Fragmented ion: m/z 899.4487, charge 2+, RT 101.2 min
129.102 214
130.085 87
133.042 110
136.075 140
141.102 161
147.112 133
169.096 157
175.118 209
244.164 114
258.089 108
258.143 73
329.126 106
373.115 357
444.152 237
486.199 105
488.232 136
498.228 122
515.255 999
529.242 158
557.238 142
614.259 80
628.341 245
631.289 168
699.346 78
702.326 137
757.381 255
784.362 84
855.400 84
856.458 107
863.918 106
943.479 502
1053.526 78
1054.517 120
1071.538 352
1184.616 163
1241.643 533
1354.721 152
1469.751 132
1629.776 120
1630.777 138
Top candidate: APC[Carbamidomethyl]DLGLQSVEIPGGER (confidence 90%)
Error: +5.6 ppm | Bonds covered: 12 of 16 | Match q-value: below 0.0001 | Protein match: Long-chain-fatty-acid--CoA ligase (ACSL1, A0A671W9U0) | Residues: 53-69 | Observed mass: 1796.883 Da | Order taken from the database: S9-V10, P13-E16
Peak identities:
133.042,imm(C(cam))
141.102,a2
169.096,b2
175.118,y1
258.089,int(PC[Carbamidomethyl])
329.126,b3
373.115,int(PC[Carbamidomethyl]D)
444.152,b4
486.199,int(PC[Carbamidomethyl]DL)
498.228,y5-NH3
515.255,y5
529.242,a5
557.238,b5
614.259,b6
628.341,y6
757.381,y7
855.400,b8
863.918,y16++
943.479,y9
1053.526,y10-H2O
1054.517,y10-NH3
1071.538,y10
1184.616,y11
1241.643,y12
1354.721,y13
1469.751,y14
1629.776,y15
1630.777,y15 isotope

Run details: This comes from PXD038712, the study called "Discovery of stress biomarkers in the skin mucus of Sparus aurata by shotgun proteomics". Material from Sparus aurata was analysed. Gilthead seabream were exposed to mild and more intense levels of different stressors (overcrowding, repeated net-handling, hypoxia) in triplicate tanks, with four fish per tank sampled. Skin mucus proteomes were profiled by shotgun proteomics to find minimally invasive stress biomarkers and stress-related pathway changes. Sample details: material: skin mucus; treatment: hypoxia. Proteolysis: trypsin. Source instrument: Q Exactive.